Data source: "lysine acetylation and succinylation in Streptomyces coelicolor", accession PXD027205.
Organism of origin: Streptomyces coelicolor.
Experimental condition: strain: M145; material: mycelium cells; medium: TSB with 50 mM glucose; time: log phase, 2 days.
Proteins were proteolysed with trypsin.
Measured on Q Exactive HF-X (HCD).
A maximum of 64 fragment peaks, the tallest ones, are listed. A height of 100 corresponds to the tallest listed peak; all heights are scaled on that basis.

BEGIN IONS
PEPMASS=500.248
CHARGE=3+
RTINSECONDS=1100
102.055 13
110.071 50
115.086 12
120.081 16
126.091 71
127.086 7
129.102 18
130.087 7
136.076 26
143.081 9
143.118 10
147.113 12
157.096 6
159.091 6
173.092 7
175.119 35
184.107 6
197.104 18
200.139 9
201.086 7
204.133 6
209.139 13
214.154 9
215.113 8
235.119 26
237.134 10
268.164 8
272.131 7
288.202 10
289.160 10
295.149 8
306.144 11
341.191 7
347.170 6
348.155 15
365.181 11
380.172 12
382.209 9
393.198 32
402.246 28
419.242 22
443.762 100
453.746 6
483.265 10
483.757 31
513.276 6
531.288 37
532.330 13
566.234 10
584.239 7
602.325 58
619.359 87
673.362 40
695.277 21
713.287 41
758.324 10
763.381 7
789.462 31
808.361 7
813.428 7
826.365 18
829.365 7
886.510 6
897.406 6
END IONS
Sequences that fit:
1) HPYADELAAELNR (99%)
Modifications: none
Molecular formula: C65H99N19O22
Intensity explained: 38%
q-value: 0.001
Order taken from the database: H1-P2, Y3-E6
Fragment annotation:
- 102.055: imm(E)
- 110.071: imm(H)
- 136.076: imm(Y)
- 175.119: y1
- 235.119: b2
- 289.160: y2
- 380.172: b3-H2O
- 402.246: y3
- 513.276: y4-H2O
- 531.288: y4
- 566.234: b5-H2O
- 602.325: y5
- 673.362: y6
- 695.277: b6-H2O
- 713.287: b6
- 808.361: b7-H2O
- 826.365: b7
- 897.406: b8